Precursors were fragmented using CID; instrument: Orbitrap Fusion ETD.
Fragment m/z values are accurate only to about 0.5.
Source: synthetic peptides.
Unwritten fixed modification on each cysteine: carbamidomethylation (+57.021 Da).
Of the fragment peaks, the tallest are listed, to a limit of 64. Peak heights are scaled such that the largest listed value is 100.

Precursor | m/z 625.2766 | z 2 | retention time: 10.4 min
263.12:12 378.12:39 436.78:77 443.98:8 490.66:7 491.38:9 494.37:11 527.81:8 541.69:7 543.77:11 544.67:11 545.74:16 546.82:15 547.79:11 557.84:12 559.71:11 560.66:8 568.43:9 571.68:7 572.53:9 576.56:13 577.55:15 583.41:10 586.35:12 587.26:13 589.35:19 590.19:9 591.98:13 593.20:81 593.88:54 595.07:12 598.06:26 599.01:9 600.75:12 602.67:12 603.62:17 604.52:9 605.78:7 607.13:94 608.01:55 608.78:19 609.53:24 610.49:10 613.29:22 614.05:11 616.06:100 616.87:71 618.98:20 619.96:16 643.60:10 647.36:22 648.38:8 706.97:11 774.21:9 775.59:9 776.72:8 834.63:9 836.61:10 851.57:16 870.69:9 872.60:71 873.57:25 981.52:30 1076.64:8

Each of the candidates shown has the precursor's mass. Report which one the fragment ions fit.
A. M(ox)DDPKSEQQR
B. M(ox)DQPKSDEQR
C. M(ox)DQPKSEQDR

Candidate A, M(ox)DDPKSEQQR.

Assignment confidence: 0.95
Annotated peaks:
b2 263.12
b3 378.12
y7++ 436.78
y8++ 494.37
b5-NH3 586.35
precursor-H2O++ 616.06
y5 647.36
y5 isotope 648.38
y6 775.59
y7 872.60
y7 isotope 873.57